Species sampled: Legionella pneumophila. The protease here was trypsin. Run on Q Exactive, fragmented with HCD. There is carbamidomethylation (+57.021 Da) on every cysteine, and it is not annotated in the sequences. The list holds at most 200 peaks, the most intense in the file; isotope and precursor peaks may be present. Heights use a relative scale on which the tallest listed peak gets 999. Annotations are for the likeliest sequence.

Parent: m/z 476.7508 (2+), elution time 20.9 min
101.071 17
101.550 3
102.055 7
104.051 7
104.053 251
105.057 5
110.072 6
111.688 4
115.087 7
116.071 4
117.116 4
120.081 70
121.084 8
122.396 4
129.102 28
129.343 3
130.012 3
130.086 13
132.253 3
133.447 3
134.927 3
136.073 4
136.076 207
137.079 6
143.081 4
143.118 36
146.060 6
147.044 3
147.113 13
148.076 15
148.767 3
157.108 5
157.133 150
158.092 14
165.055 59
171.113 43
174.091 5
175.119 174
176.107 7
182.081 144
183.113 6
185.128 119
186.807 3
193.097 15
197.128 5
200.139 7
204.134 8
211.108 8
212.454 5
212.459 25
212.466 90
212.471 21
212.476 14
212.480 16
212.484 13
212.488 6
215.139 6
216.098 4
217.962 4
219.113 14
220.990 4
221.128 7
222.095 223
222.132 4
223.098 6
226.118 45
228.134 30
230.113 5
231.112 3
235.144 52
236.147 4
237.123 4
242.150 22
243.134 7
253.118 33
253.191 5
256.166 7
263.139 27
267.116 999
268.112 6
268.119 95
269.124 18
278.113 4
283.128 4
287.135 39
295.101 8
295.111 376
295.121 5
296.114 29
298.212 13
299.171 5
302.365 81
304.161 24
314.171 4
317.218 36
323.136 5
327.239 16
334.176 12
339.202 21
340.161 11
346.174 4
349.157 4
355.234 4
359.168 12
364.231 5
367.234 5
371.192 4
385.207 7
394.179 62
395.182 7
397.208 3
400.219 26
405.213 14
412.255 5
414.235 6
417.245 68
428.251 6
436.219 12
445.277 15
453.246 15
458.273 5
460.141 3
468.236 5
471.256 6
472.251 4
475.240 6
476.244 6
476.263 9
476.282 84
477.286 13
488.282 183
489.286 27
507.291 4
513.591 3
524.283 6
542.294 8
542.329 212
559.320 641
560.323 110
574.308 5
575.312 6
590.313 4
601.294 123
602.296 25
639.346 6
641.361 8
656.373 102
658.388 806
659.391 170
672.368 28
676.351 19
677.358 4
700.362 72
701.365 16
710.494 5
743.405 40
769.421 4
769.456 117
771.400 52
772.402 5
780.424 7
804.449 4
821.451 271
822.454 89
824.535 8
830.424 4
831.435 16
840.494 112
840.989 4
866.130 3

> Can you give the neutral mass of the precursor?
951.487 Da, i.e. (m/z − 1.00728) × 2.

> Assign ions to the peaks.
175.119 y(1), 304.161 y(2), 417.245 y(3), 488.282 y(4), 559.320 y(5), 658.388 y(6), 821.451 y(7), 295.111 b(2), 394.179 b(3), 157.108 y(1)-H2O, 158.092 y(1)-NH3, 287.135 y(2)-NH3, 400.219 y(3)-NH3, 471.256 y(4)-NH3, 542.294 y(5)-NH3, 641.361 y(6)-NH3, 267.116 a(2), 468.236 parent-NH3^2, 115.087 AA-CO internal, 143.081 AA internal, 143.118 VA-CO internal, 157.133 AI-CO internal, 171.113 VA internal, 185.128 AI internal, 215.139 IE-CO internal, 235.144 YV-CO internal, 242.150 VAA internal, 243.134 IE internal, 256.166 AAI internal, 263.139 YV internal, 314.171 AIE internal, 334.176 YVA internal, 355.234 VAAI internal, 385.207 AAIE internal, 405.213 YVAA internal, 102.055 imm. E, 104.053 imm. M, 136.076 imm. Y, 105.057 imm. M M+1, 137.079 imm. Y M+1, 236.147 YV-CO internal M+1, 268.119 a(2) M+1, 269.124 a(2) M+2, 296.114 b(2) M+1, 395.182 b(3) M+1, 489.286 y(4) M+1, 560.323 y(5) M+1, 659.391 y(6) M+1, 822.454 y(7) M+1

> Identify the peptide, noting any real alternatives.
MYVAAIER - 0.99

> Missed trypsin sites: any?
No site was missed.

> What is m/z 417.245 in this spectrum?
m/z 417.245, ion y(3), the last 3 residues (IER), charge 1+.

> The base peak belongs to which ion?
The signal at m/z 267.116 corresponds to a(2), namely the first 2 residues (MY), charge 1+, minus CO.

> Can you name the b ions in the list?
b2 and b3.